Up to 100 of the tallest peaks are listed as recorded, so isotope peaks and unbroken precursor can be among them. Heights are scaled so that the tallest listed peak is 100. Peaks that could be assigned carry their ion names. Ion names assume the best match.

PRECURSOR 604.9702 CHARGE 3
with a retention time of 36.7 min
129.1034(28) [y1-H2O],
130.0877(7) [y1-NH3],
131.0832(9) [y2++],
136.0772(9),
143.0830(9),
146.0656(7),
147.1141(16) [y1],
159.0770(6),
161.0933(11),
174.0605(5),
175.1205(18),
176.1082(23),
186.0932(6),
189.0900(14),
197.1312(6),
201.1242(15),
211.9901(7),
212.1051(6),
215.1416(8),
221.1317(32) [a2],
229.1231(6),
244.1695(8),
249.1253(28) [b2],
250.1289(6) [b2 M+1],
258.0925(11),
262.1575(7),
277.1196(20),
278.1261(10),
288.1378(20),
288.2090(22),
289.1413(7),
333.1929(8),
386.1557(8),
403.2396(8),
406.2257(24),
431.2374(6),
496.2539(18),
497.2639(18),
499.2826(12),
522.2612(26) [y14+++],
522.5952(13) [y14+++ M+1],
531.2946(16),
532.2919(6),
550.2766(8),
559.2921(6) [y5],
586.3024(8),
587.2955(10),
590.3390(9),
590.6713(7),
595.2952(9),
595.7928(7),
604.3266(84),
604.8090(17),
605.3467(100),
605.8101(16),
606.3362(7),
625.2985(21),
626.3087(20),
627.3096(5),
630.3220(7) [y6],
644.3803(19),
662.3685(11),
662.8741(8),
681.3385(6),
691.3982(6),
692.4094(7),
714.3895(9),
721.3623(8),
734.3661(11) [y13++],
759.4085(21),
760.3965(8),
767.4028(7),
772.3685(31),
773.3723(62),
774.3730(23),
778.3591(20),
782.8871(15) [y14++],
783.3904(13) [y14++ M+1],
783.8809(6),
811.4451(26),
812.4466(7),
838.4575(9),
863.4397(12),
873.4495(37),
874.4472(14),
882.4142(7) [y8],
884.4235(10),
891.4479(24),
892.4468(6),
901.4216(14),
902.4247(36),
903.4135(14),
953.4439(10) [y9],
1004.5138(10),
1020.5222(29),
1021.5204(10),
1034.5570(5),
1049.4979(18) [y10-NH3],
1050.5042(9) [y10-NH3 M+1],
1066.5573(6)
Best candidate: FTPC[Carbamidomethyl]QLLADHANSPNK
How sure: 0.90
PTMs: carbamidomethylation on C4 | Elemental formula: C78H121N23O25S | Precursor mass error: +14.5 ppm | Explained intensity: 17% | Backbone bonds with an ion: 8 of 15 | Source protein: Trifunctional enzyme subunit alpha, mitochondrial (HADHA, P40939) | Position in protein: 744-759 | Protein's organism: Homo sapiens | Precursor neutral mass: 1811.889 Da | Termini: one end was not made by the enzyme | Order taken from the database: F1-T2, C4-L7, D9-H10, N12-P14

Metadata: Organism: Homo sapiens. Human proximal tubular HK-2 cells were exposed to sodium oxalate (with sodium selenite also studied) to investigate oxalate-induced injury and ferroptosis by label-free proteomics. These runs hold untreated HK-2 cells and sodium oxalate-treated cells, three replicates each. Conditions of this sample: strain: HK-2; material: cells. Proteins were cut into peptides with trypsin. Recorded with HCD fragmentation (instrument: Q Exactive).